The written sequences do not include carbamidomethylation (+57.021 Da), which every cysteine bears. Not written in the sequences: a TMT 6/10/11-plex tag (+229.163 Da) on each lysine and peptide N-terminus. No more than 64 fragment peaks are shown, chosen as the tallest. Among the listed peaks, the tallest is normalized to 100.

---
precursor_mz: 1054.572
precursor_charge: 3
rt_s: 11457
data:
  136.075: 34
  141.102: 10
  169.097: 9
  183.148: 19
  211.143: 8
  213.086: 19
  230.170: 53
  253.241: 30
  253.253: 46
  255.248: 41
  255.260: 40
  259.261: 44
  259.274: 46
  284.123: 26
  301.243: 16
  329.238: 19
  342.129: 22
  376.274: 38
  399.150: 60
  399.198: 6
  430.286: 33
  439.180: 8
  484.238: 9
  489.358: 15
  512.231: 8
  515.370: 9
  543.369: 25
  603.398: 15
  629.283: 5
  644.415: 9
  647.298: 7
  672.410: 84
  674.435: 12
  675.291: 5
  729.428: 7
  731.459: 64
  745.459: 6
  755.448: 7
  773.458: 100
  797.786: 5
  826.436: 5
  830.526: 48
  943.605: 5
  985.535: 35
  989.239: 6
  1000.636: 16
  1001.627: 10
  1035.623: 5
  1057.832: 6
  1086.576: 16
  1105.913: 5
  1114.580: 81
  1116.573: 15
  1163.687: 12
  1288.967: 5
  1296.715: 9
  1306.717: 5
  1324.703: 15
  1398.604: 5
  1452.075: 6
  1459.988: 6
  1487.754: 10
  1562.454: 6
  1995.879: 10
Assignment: VTIETPDEPIYPADDLYGIVGANLK (99%)
Matched intensity: 70% | Cleavages seen: 17 of 24 | Source protein: 3-methylcrotonyl-CoA carboxylase beta subunit (MGAL_10B072787, A0A8B6H8P4) | Protein positions: 15-39 | Species: Mytilus galloprovincialis | Termini: one end was not made by the enzyme
Fragment matches: 136.075 -> Imm-Y; 141.102 -> PA-CO internal; 169.097 -> PA internal; 183.148 -> PI-CO internal; 211.143 -> PI internal; 213.086 -> PD internal; 230.170 -> whole tag; 284.123 -> PAD internal; 301.243 -> a1; 329.238 -> b1; 342.129 -> PDE internal; 376.274 -> y1; 399.150 -> PADD internal; 430.286 -> b2; 439.180 -> PDEP internal; 489.358 -> y2; 512.231 -> PADDL internal; 515.370 -> a3; 543.369 -> b3; 603.398 -> y3; 644.415 -> a4; 672.410 -> b4; 674.435 -> y4; 675.291 -> PADDLY internal; 731.459 -> y5; 745.459 -> a5; 755.448 -> b5-H2O; 773.458 -> b5; 830.526 -> y6; 943.605 -> y7; 985.535 -> b7; 1000.636 -> y8; 1114.580 -> b8; 1163.687 -> y9; 1296.715 -> a10; 1306.717 -> b10-H2O; 1324.703 -> b10

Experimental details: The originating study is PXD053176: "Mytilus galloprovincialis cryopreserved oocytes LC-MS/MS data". The sample comes from Mytilus galloprovincialis. Recorded for this sample: material: oocytes; multiplexed conditions: seawater control, DMSO 1.5 M, ethylene glycol 1.5 M, each cryoprotectant with flash freezing or monitored slow freezing; fraction: 5. The peptides come from proteins digested with trypsin. Instrument used: LTQ Orbitrap Elite.